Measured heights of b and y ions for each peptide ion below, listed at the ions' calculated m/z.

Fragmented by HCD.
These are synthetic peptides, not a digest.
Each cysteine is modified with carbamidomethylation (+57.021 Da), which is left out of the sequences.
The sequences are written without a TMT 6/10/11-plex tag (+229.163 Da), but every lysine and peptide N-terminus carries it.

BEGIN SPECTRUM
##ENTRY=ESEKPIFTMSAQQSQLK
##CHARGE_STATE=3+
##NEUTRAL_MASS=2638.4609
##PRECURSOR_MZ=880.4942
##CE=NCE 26
#m/z	abundance	Annotation
376.276	71	y1
466.776	29	b4²⁺
489.360	43	y2
571.845	43	b6²⁺
617.418	29	y3
645.379	43	b7²⁺
695.903	43	b8²⁺
704.450	100	y4
761.423	57	b9²⁺
804.939	71	b10²⁺
832.509	57	y5
840.458	71	b11²⁺
904.487	86	b12²⁺
932.545	14	b4
960.568	29	y6
968.516	71	b13²⁺
1012.032	29	b14²⁺
1031.605	14	y7
1076.061	29	b15²⁺
1118.637	29	y8
1132.604	29	b16²⁺
END SPECTRUM

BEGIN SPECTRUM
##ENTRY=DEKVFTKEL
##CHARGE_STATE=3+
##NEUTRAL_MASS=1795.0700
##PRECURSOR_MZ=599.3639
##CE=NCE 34
#m/z	abundance	Annotation
345.197	100	b1
416.252	58	b3²⁺
465.787	72	b4²⁺
474.240	41	b2
539.321	63	b5²⁺
589.845	33	b6²⁺
618.402	30	y3
661.926	47	y7²⁺
719.450	46	y4
726.447	82	y8²⁺
831.498	6	b3
866.518	42	y5
930.566	8	b4
965.587	14	y6
1077.635	5	b5
1178.682	4	b6
END SPECTRUM

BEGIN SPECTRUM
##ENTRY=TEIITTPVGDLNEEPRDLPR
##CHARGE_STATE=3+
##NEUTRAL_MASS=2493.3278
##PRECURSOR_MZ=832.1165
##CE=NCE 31
#m/z	abundance	Annotation
175.119	17	y1
377.222	67	y6²⁺
385.256	83	y3
460.260	17	b2
573.345	33	b3
619.828	100	y10²⁺
686.429	33	b4
787.476	17	b5
803.913	17	y14²⁺
888.524	33	b6
904.961	17	y16²⁺
961.503	17	y17²⁺
1018.045	17	y18²⁺
1055.547	100	b17²⁺
1256.694	33	b10
END SPECTRUM

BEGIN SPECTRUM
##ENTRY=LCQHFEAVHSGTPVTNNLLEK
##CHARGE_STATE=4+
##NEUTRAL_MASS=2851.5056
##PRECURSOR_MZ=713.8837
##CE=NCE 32
#m/z	abundance	Annotation
343.254	5	b1
376.276	41	y1
384.705	5	b4²⁺
458.239	5	b5²⁺
505.318	92	y2
522.760	8	b6²⁺
532.931	10	b12³⁺
558.279	13	b7²⁺
565.282	3	b13³⁺
598.305	10	b14³⁺
607.813	5	b8²⁺
618.402	100	y3
628.874	3	y9²⁺
631.344	3	b3
631.987	8	b15³⁺
670.002	18	b16³⁺
676.343	13	b9²⁺
708.016	28	b17³⁺
719.859	8	b10²⁺
731.486	13	y4
745.711	10	b18³⁺
748.369	8	b11²⁺
768.402	5	b4
798.893	28	b12²⁺
837.427	3	y20³⁺
845.529	5	y5
896.954	28	b14²⁺
947.478	10	b15²⁺
959.572	3	y6
1004.499	18	b16²⁺
1044.513	3	b6
1061.521	21	b17²⁺
1115.551	3	b7
1118.062	3	b18²⁺
1214.619	10	b8
END SPECTRUM

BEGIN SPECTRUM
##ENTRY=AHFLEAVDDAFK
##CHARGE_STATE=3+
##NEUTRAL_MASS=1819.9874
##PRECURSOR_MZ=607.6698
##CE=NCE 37
#m/z	abundance	Annotation
219.637	6	b2²⁺
262.176	1	y2²⁺
293.171	53	b3²⁺
301.207	7	b1
349.713	33	b4²⁺
376.276	44	y1
414.234	100	b5²⁺
438.266	68	b2
449.753	72	b6²⁺
499.287	2	b7²⁺
523.344	54	y2
556.801	5	b8²⁺
585.335	48	b3
594.381	38	y3
614.314	7	b9²⁺
698.419	16	b4
709.408	27	y4
824.435	48	y5
827.461	17	b5
898.498	13	b6
923.504	10	y6
994.541	5	y7
997.567	1	b7
1123.583	3	y8
END SPECTRUM

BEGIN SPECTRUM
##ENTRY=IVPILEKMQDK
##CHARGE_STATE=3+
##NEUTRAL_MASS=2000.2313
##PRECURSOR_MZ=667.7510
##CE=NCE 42
#m/z	abundance	Annotation
343.254	100	b1
376.276	61	y1
442.323	66	b2
491.303	10	y2
539.375	2	b3
554.333	8	y5²⁺
618.855	5	y6²⁺
619.361	15	y3
626.426	3	b7²⁺
652.460	9	b4
675.397	13	y7²⁺
731.939	3	y8²⁺
750.402	15	y4
765.544	3	b5
780.465	49	y9²⁺
813.489	6	b10²⁺
829.999	11	y10²⁺
894.586	4	b6
1236.702	3	y6
1349.786	3	y7
1559.923	3	y9
END SPECTRUM

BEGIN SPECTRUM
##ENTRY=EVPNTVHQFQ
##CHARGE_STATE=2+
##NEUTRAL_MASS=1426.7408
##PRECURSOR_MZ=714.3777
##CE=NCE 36
#m/z	abundance	Annotation
147.076	20	y1
294.145	5	y2
359.213	28	b1
422.203	4	y3
458.281	67	b2
503.780	53	b7²⁺
559.262	19	y4
567.809	47	b8²⁺
641.343	7	b9²⁺
669.377	18	b4
770.425	68	b5
869.493	100	b6
970.474	4	y8
1006.552	14	b7
END SPECTRUM

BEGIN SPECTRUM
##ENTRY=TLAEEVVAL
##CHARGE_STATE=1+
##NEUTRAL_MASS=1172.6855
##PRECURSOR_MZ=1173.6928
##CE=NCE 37
#m/z	abundance	Annotation
331.218	38	b1
444.302	34	b2
515.339	31	b3
644.382	56	b4
773.424	100	b5
872.493	34	b6
971.561	11	b7
1042.598	3	b8
END SPECTRUM

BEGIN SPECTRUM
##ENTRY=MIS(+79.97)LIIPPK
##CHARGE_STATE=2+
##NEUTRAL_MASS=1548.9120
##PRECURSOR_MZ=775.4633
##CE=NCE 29
#m/z	abundance	Annotation
361.211	9	b1
376.276	15	y1
473.328	6	y2
474.295	10	b2
570.381	100	y3
683.465	21	y4
754.377	2	b4
796.549	7	y5
867.461	17	b5
909.633	5	y6
980.545	28	b6
1076.632	2	y7
END SPECTRUM

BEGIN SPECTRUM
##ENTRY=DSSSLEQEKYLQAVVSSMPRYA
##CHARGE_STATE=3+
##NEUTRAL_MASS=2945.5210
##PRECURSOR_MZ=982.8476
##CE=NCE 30
#m/z	abundance	Annotation
813.425	50	b10²⁺
869.967	50	b11²⁺
933.996	50	b12²⁺
969.515	100	b13²⁺
END SPECTRUM

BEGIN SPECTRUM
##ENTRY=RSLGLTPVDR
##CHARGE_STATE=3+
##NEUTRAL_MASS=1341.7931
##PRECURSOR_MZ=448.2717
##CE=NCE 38
#m/z	abundance	Annotation
175.119	100	y1
193.639	5	b1²⁺
237.155	4	b2²⁺
243.637	13	y4²⁺
290.146	4	y2
294.161	2	y5²⁺
322.208	9	b4²⁺
378.750	7	b5²⁺
386.271	1	b1
389.214	8	y3
429.274	23	b6²⁺
477.800	3	b7²⁺
486.267	36	y4
527.335	3	b8²⁺
584.848	20	b9²⁺
643.409	4	b4
700.399	2	y6
756.493	3	b5
757.420	3	y7
857.541	2	b6
870.504	1	y8
END SPECTRUM

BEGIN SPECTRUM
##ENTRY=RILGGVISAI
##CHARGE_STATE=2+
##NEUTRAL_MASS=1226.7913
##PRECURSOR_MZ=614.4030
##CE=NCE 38
#m/z	abundance	Annotation
132.102	25	y1
203.139	22	y2
290.171	7	y3
363.745	11	b5²⁺
386.271	4	b1
413.279	40	b6²⁺
469.821	60	b7²⁺
513.337	100	b8²⁺
548.856	34	b9²⁺
612.439	2	b3
669.461	2	b4
726.482	9	b5
825.551	43	b6
938.635	17	b7
1025.667	12	b8
1096.704	7	b9
END SPECTRUM

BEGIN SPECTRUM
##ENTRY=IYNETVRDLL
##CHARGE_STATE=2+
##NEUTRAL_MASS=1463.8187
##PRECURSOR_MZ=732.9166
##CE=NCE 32
#m/z	abundance	Annotation
132.102	2	y1
245.186	5	y2
343.254	49	b1
360.213	1	y3
506.318	12	b2
516.314	4	y4
553.314	25	b7²⁺
610.827	100	b8²⁺
615.382	4	y5
620.361	11	b3
667.369	33	b9²⁺
716.430	22	y6
749.403	27	b4
845.473	4	y7
850.451	18	b5
949.519	9	b6
959.516	10	y8
1122.579	36	y9
END SPECTRUM